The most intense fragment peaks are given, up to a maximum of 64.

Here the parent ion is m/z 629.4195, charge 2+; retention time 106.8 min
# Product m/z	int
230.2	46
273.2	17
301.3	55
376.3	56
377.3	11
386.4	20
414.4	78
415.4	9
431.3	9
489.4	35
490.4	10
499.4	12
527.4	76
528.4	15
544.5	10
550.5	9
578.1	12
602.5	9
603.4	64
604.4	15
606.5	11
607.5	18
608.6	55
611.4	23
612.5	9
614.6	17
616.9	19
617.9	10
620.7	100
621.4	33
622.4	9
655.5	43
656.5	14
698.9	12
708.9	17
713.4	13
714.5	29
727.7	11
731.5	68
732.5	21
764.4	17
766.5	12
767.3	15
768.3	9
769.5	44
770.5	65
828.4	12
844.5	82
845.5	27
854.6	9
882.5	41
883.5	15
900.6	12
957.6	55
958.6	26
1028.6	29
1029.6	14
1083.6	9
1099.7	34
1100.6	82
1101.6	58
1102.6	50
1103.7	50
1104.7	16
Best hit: (+229.16)-ALLQNLK(+229.16) (secure)
Modified residues: a TMT 6/10/11-plex tag on the N-terminus and a TMT 6/10/11-plex tag on K7 | Theoretical neutral mass: 1256.8222 Da | Precursor mass error: +1.8 ppm | Bonds covered: 6 of 6 | Protein: Syntaxin-8 (STX8, Q9UNK0) | Position in protein: 46-52 | Taxon: Homo sapiens
Annotation:
ion	m/z
a1	273.2
b1	301.3
y1	376.3
y1 iso1	377.3
a2	386.4
b2	414.4
b2 iso1	415.4
y2	489.4
y2 iso1	490.4
a3	499.4
b3	527.4
b3 iso1	528.4
y3	603.4
y3 iso1	604.4
parent-18(2+)	620.7
parent-17(2+)	621.4
b4	655.5
b4 iso1	656.5
y4-17	714.5
y4	731.5
y4 iso1	732.5
b5	769.5
y5	844.5
y5 iso1	845.5
a6	854.6
b6	882.5
b6 iso1	883.5
y6	957.6
y6 iso1	958.6

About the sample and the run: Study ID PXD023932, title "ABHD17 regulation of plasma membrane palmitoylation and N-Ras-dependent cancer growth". Source organism: Homo sapiens. Conditions of this sample: strain: OCI-AML3; material: cells. Cleavage enzyme: trypsin. Frag. method: CID. The fragment scans are low resolution (about ±0.5 m/z).